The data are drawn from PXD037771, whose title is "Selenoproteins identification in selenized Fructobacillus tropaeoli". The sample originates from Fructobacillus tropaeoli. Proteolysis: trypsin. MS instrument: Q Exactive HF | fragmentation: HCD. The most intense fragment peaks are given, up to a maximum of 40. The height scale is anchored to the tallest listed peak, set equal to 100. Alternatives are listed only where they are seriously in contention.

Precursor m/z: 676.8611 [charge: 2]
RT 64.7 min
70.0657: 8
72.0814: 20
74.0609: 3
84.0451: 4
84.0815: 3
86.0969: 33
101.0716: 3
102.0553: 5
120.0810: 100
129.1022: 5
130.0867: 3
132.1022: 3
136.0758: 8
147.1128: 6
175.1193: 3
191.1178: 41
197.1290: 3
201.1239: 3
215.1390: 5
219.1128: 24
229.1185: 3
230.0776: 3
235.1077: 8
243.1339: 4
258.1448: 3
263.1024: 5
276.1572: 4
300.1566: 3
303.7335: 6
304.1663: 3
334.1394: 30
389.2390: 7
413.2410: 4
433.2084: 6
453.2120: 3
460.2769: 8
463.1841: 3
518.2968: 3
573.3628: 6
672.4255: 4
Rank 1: FADFAEVLALEK 99%
Modifications: none | Formula: C64H97N13O19 | Calculated mass: 1351.7024 Da | Matched intensity: 86% | Measured neutral mass: 1351.708 Da
Fragment assignments: 72.0814: immonium V, 84.0451: immonium E-H2O, 84.0815: immonium K-NH3, 86.0969: immonium L/I, 102.0553: immonium E, 120.0810: immonium F, 129.1022: y1-H2O, 130.0867: y1-NH3, 147.1128: y1, 191.1178: a2, 201.1239: int EV-CO, 215.1390: int LE-CO, 219.1128: b2, 229.1185: int EV, 235.1077: int DF-CO, 243.1339: int LE, 258.1448: y2-H2O, 263.1024: int DF, 276.1572: y2, 300.1566: int AEV, 334.1394: b3, 389.2390: y3, 413.2410: int AEVL, 460.2769: y4, 463.1841: int DFAE, 573.3628: y5, 672.4255: y6